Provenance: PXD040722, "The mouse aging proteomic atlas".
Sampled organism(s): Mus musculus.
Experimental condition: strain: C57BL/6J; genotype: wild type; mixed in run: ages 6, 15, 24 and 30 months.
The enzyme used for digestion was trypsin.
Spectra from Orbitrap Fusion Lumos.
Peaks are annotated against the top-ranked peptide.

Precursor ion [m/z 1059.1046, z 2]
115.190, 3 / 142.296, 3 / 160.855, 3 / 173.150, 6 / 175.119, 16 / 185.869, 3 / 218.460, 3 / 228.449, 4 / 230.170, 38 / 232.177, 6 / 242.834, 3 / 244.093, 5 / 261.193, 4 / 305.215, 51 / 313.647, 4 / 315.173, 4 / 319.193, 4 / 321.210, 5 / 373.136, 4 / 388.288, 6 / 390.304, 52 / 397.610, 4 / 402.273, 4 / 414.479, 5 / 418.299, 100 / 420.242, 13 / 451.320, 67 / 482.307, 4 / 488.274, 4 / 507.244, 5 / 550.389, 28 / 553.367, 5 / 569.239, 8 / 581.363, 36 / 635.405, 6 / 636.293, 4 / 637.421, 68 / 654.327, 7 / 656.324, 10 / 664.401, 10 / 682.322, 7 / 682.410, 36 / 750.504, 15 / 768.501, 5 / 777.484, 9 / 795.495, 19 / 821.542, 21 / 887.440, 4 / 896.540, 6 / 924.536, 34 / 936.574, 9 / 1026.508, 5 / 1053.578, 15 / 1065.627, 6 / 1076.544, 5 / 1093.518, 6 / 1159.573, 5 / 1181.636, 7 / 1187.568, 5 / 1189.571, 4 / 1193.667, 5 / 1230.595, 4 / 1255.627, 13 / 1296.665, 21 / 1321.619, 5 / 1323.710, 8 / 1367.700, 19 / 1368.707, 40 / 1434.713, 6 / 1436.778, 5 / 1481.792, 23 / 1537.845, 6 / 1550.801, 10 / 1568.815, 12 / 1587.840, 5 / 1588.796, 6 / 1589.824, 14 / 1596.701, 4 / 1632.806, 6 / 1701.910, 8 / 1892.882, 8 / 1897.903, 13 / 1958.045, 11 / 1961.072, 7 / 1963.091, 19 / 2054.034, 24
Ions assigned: 451.320 -> y(1) +K[+304.2071], 550.389 -> y(2) +V, 637.421 -> y(3) +S, 750.504 -> y(4) +I, 821.542 -> y(5) +A, 936.574 -> y(6) +D, 1193.667 -> y(8) +EQ, 418.299 -> b(1) +[+304.2071]-I, 581.363 -> b(2) +Y, 682.410 -> b(3) +T, 795.495 -> b(4) +L, 924.536 -> b(5) +E, 1053.578 -> b(6) +E, 1181.636 -> b(7) +Q, 1296.665 -> b(8) +D, 1367.700 -> b(9) +A, 664.401 -> b(3)-H2O, 777.484 -> b(4)-H2O, 1550.801 -> b(11)-NH3, 390.304 -> a(1), 553.367 -> a(2), 896.540 -> a(5), 244.093 -> internal-QD, 373.136 -> internal-EQD, 507.244 -> internal-YTLE, 305.215 -> cleaved tag
Candidate: [+304.2071]-IYTLEEQDAISVK[+304.2071] (99%)
Modifications: a TMTpro tag on the N-terminus and a TMTpro tag on K13 | Calculated mass: 2116.1913 Da | Precursor error: +1.6 ppm | Share of listed intensity explained: 57% | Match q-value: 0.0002